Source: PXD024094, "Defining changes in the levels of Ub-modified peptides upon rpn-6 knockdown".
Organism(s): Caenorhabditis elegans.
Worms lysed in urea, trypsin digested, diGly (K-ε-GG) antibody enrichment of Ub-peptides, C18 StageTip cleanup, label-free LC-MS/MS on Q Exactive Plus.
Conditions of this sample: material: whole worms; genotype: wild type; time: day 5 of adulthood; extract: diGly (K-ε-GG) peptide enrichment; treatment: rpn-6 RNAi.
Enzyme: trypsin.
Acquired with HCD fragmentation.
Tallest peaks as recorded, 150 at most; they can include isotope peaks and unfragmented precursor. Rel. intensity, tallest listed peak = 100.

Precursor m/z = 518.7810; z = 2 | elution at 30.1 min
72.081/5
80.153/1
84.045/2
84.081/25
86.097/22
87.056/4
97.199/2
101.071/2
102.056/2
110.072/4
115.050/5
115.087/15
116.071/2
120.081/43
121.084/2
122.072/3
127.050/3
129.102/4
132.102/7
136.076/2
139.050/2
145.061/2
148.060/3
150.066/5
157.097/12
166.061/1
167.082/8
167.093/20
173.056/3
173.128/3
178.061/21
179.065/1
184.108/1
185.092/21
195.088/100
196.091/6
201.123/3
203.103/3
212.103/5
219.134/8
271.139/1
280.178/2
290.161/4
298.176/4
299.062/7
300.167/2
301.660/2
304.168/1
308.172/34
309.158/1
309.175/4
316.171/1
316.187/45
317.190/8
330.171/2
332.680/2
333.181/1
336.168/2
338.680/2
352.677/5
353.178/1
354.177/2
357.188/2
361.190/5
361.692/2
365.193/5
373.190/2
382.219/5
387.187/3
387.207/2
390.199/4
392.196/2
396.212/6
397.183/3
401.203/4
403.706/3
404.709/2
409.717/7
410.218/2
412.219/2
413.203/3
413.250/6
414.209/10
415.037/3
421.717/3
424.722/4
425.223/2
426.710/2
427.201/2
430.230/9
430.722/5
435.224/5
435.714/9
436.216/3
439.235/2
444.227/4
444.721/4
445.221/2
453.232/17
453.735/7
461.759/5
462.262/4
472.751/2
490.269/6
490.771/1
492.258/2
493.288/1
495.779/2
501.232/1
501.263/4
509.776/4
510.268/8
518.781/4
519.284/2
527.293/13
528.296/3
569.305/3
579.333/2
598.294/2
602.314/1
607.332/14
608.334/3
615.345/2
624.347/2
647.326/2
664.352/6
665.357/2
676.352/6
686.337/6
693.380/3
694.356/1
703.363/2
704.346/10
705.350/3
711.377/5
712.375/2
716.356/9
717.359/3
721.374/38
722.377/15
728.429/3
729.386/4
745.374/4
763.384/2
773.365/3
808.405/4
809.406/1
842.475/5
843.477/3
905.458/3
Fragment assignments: 132.102: y1+, 219.134: y2+, 316.187: y3+, 430.230: y4+, 729.386: y6+, 842.475: y7+, 490.269: y8++, 195.088: b2+, 308.172: b3+, 365.193: b4+, 607.332: b5+, 304.168: b5++, 721.374: b6+, 361.190: b6++, 409.717: b7++, 905.458: b8+, 453.232: b8++, 201.123: y2-H2O+, 298.176: y3-H2O+, 412.219: y4-H2O+, 413.203: y4-NH3+, 711.377: y6-H2O+, 290.161: b3-H2O+, 703.363: b6-H2O+, 704.346: b6-NH3+, 352.677: b6-NH3++, 401.203: b7-NH3++, 444.227: b8-H2O++, 444.721: b8-NH3++, 167.093: a2+, 280.178: a3+, 579.333: a5+, 693.380: a6+, 509.776: prec-H2O++, 510.268: prec-NH3++, 518.781: prec++, 157.097: int(PS-CO), 167.082: int(PS-H2O), 184.108: int(NP-CO), 185.092: int(PS), 212.103: int(NP), 300.167: int(GK[+114.0429]), 357.188: int(K[+114.0429]N), 413.250: int(LGK[+114.0429]), 414.209: int(GK[+114.0429]N), 527.293: int(LGK[+114.0429]N), 86.097: imm. L/I, 87.056: imm. N, 110.072: imm. H, 196.091: b2+ iso1, 309.175: b3+ iso1, 317.190: y3+ iso1, 353.178: b6-NH3++ iso1, 361.692: b6++ iso1, 410.218: b7++ iso1, 445.221: b8-NH3++ iso1, 453.735: b8++ iso1, 490.771: y8++ iso1, 519.284: prec++ iso1, 528.296: int(LGK[+114.0429]N) iso1, 608.334: b5+ iso1, 705.350: b6-NH3+ iso1, 712.375: y6-H2O+ iso1, 722.377: b6+ iso1, 843.477: y7+ iso1
Peptide matches:
1) GHLGK[+114.0429]NPSL (prob. 0.99)
PTMs: a diglycine remnant of ubiquitin on K5
Calculated monoisotopic mass: 1035.5461 Da
Precursor mass error: +1.3 ppm
Explained intensity: 63%
Backbone bonds with an ion: 8 of 8
Organism: Caenorhabditis elegans
Measured neutral mass: 1035.547 Da
Cleavage: one end was not made by the enzyme
Stretches of unproven order: none